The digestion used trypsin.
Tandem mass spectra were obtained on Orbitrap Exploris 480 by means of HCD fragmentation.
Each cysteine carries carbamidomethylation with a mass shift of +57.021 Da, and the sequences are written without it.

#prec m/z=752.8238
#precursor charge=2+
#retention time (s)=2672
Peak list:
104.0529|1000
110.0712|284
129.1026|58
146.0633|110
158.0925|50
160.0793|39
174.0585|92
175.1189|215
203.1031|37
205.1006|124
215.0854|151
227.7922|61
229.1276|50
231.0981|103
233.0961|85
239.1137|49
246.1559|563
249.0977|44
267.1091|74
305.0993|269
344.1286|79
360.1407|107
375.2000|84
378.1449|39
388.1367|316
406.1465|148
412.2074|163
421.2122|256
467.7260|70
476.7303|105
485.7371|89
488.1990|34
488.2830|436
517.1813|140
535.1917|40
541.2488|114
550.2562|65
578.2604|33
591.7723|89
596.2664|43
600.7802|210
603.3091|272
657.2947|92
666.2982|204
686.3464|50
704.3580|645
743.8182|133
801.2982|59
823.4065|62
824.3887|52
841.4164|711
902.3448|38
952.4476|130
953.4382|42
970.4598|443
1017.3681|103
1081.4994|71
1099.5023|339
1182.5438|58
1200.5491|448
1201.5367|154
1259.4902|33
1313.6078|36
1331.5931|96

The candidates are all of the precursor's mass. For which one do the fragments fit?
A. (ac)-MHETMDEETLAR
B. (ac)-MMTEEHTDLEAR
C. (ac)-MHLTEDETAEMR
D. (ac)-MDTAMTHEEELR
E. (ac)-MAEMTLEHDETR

(B)

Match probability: 99%
What each peak is: Imm-M (104.0529), Imm-H (110.0712), a1 (146.0633), y1-17 (158.0925), b1 (174.0585), y1 (175.1189), int(TE-28) (203.1031), int(MT-28) (205.1006), int(MT-18) (215.0854), y2-17 (229.1276), int(TE) (231.0981), int(MT) (233.0961), int(HT) (239.1137), y2 (246.1559), int(EH-18) (249.0977), int(EH) (267.1091), b2 (305.0993), int(TEE) (360.1407), y3 (375.2000), b3-18 (388.1367), b3 (406.1465), y7-18(2+) (412.2074), y7(2+) (421.2122), y8-18(2+) (476.7303), y8(2+) (485.7371), y4 (488.2830), b4-18 (517.1813), b4 (535.1917), y9-18(2+) (541.2488), y9(2+) (550.2562), y10-18(2+) (591.7723), y10(2+) (600.7802), y5 (603.3091), y11-18(2+) (657.2947), y11(2+) (666.2982), y6-18 (686.3464), y6 (704.3580), prec-18(2+) (743.8182), b6 (801.2982), y7-18 (823.4065), y7-17 (824.3887), y7 (841.4164), b7 (902.3448), y8-18 (952.4476), y8-17 (953.4382), y8 (970.4598), b8 (1017.3681), y9-18 (1081.4994), y9 (1099.5023), y10-18 (1182.5438), y10 (1200.5491), b10 (1259.4902), y11 (1331.5931)